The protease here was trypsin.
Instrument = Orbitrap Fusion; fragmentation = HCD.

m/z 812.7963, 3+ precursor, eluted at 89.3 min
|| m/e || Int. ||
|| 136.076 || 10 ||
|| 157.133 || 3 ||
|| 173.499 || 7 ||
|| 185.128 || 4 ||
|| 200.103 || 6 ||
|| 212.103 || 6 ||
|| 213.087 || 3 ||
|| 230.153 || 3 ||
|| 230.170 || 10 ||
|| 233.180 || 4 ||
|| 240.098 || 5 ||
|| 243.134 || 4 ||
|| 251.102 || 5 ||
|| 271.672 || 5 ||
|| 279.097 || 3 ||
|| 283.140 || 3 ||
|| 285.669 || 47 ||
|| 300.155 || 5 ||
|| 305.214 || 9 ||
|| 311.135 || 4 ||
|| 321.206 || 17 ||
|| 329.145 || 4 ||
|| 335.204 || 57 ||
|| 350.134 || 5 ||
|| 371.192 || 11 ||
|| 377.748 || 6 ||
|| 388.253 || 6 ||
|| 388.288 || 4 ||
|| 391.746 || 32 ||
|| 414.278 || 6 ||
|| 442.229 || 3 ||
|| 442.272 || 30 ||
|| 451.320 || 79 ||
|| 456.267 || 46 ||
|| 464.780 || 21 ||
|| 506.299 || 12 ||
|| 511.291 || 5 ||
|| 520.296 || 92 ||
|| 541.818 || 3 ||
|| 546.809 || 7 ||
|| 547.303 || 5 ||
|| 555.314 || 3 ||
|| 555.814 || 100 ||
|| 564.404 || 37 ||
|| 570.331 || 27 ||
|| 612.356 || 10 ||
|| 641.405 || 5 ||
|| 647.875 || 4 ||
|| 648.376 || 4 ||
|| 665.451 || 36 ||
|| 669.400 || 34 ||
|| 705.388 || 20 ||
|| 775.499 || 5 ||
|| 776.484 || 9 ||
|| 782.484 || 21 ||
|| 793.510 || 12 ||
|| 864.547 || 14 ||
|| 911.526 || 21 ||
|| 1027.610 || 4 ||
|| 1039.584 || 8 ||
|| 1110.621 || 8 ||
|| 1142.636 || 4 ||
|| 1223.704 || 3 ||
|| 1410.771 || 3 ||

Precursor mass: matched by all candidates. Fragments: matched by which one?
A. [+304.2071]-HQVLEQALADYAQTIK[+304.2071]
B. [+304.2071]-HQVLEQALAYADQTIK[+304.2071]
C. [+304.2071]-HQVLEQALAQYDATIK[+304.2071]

A, which is [+304.2071]-HQVLEQALADYAQTIK[+304.2071]. For the b and y ions, the match counts are 24 for A, 21 for B and 20 for C.

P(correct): 99%
Interpreted peaks: 451.320 = y1, 564.404 = y2, 665.451 = y3, 793.510 = y4, 864.547 = y5, 1027.610 = y6, 1142.636 = y7, 442.272 = b1, 570.331 = b2, 285.669 = b2^2+, 669.400 = b3, 335.204 = b3^2+, 782.484 = b4, 391.746 = b4^2+, 911.526 = b5, 456.267 = b5^2+, 1039.584 = b6, 520.296 = b6^2+, 1110.621 = b7, 555.814 = b7^2+, 1223.704 = b8, 612.356 = b8^2+, 647.875 = b9^2+, 705.388 = b10^2+, 775.499 = y4-18, 776.484 = y4-17, 388.253 = y4-18^2+, 511.291 = b6-18^2+, 546.809 = b7-18^2+, 547.303 = b7-17^2+, 414.278 = a1, 641.405 = a3, 157.133 = int. AL-28, 185.128 = int. AL, 200.103 = int. QA, 243.134 = int. LE, 251.102 = int. DY-28, 279.097 = int. DY, 300.155 = int. LAD, 311.135 = int. EQA-18, 329.145 = int. EQA, 350.134 = int. ADY, 371.192 = int. LEQ, 442.229 = int. LEQA, 136.076 = imm(Y), 305.214 = tag ion, 648.376 = b9^2+ 13C